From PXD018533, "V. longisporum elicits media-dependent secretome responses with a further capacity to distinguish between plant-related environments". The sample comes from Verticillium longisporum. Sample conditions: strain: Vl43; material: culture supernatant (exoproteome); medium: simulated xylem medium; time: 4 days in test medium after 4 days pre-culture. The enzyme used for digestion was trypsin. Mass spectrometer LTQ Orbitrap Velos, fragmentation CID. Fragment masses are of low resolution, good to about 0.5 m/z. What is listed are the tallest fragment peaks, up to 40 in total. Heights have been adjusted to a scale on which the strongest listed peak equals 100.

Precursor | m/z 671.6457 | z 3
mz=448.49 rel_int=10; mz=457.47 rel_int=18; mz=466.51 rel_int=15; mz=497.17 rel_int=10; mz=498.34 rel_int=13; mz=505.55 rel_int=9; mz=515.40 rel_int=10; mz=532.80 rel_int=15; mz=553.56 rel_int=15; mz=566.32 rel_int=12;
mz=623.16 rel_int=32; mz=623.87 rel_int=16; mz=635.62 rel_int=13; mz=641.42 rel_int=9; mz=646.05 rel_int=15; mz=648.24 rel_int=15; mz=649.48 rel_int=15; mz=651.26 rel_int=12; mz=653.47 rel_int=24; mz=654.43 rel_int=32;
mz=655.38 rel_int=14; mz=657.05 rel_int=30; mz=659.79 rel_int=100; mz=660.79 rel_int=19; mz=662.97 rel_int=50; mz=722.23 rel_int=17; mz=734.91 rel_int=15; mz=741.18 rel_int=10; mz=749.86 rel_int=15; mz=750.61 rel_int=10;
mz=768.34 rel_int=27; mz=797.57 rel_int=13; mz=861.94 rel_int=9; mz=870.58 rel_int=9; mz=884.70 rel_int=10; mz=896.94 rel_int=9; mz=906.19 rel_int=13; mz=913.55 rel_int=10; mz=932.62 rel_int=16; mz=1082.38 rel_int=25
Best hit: SDAQLYGFTVYGSATSW(diox)K, probability 0.80
Measured neutral mass: 2011.915 Da
Ions assigned: b_11^2+ = 623.16, y_7 = 768.34, b_10 = 1082.38, b_10-H2O^2+ = 532.80, y_13^2+ = 749.86, y_16^2+ = 906.19, y_10^2+ = 566.32, b_5-H2O = 497.17, y_15^2+ = 870.58